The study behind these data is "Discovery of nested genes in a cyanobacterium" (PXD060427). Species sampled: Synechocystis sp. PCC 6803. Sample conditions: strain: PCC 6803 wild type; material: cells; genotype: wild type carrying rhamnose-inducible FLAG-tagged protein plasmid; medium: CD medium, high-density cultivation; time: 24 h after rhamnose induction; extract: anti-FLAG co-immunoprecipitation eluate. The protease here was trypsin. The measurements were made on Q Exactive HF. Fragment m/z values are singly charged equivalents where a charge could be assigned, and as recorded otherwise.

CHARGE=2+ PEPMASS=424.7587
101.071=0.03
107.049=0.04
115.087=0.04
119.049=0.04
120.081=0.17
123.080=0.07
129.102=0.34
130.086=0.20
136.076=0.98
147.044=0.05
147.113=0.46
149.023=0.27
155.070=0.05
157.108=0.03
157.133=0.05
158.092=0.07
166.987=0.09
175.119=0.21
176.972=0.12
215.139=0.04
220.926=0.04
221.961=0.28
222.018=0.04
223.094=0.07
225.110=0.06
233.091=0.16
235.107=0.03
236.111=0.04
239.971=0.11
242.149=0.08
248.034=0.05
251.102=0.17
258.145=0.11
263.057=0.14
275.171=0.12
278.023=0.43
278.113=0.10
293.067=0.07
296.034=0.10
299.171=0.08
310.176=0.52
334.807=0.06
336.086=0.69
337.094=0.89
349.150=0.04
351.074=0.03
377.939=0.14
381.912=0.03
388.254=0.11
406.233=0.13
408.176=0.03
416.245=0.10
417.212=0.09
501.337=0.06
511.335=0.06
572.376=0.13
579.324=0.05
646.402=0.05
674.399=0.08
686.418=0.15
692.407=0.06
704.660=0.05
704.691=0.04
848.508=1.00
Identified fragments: y1 +R = 175.119; y5 = 579.324; y6 +L = 692.407; b5 = 511.335; b6 +Y = 674.399; y1-H2O = 157.108; y1-NH3 = 158.092; a6 = 646.402; precursor-NH3++ = 416.245; precursor = 848.508; imm. Y = 136.076
Top hit: RLGIAYR
P(correct): 90%
Formula: C38H65N13O9
Monoisotopic mass: 847.5028 Da
Precursor error: +0.0 ppm
Protein: Slr0244 protein (slr0244, P72700)
Protein positions: 208-214
Measured neutral mass: 847.503 Da